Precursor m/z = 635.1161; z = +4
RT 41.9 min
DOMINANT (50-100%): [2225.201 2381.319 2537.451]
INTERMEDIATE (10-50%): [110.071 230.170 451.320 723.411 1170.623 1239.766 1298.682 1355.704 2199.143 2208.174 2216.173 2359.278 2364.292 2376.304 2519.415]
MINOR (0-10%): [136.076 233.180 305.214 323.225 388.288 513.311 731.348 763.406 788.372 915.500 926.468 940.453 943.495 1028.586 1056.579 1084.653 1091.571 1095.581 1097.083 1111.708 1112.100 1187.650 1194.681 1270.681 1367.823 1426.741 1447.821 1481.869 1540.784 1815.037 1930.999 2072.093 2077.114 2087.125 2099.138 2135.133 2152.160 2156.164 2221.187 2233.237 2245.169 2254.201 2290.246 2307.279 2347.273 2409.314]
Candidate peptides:
1) (tmtpro)-RFDGYLNQGANNK(tmtpro)K(tmtpro), probability 99%
Elemental formula: C94[13C]21H184N26[15N]6O31 | Theoretical neutral mass: 2536.4332 Da | Precursor mass error: +0.8 ppm | Matched intensity: 35% | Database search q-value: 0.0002 | Taxon: Rattus norvegicus
What each peak is: 136.076: immonium Y; 305.214: intact tag; 451.320: y1; 723.411: b3; 763.406: b4-17; 915.500: a5; 926.468: b5-17; 943.495: b5; 1028.586: a6; 1056.579: b6; 1111.708: y4; 1170.623: b7; 1239.766: y6; 1270.681: a8; 1298.682: b8; 1355.704: b9; 1367.823: y7; 1426.741: b10; 1481.869: y8; 1540.784: b11; 1815.037: y11; 2077.114: y13; 2087.125: b13; 2537.451: p

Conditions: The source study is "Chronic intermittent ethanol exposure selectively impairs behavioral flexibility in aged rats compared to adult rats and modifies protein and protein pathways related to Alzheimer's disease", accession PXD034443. Species of origin: Rattus norvegicus. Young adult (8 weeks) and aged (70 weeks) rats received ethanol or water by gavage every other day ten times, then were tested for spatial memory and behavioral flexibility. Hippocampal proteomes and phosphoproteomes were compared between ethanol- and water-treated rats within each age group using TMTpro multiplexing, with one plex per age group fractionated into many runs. Recorded for this sample: material: hippocampus; time: young adult (8 weeks old at start); tmt mix: ethanol gavage and water gavage rats; fraction: 17. enzyme=trypsin. The measurements were made on Q Exactive HF.